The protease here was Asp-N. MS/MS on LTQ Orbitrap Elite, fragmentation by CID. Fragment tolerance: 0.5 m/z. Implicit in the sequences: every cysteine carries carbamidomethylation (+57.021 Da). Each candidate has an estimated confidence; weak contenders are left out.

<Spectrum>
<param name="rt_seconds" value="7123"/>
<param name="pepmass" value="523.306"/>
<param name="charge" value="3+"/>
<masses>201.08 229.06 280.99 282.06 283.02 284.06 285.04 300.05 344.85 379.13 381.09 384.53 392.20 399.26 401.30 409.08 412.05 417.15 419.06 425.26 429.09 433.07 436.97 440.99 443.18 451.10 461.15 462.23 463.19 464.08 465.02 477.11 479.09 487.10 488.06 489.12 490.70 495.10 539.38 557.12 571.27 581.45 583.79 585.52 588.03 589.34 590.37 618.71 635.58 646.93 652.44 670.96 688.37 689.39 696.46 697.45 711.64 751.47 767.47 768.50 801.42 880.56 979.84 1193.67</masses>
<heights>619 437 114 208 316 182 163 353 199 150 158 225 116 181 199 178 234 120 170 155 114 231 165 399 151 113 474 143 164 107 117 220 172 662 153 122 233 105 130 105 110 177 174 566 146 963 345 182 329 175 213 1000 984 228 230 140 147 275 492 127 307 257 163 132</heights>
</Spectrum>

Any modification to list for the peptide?
No modifications to list.

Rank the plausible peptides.
DLAVLALAIVKQGEQ (confidence 0.99)

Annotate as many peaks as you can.
201.08 = a2, 229.06 = b2, 282.06 = b3-H2O, 300.05 = b3, 344.85 = y6++, 384.53 = b8++, 399.26 = b4, 401.30 = y7++, 436.97 = y8++, 440.99 = b9++, 443.18 = y4-H2O, 461.15 = y4, 462.23 = y4 isotope, 571.27 = y5-H2O, 585.52 = y11++, 589.34 = y5, 590.37 = y5 isotope, 618.71 = b12++, 646.93 = b13++, 688.37 = y6, 689.39 = y6 isotope, 696.46 = b7, 711.64 = b14++, 767.47 = b8, 768.50 = b8 isotope, 801.42 = y7, 880.56 = b9

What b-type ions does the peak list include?
b2, b3, b4, b7, b8, b9, b12, b13 and b14.

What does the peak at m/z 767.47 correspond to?
At m/z 767.47 the ion is b8, which denotes the first 8 residues (DLAVLALA), charge 1+.

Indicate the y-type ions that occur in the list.
y4, y5, y6, y7, y8 and y11.

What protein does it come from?
Small ribosomal subunit protein eS6B (rps602, Q9C0Z7), residues 105 to 119.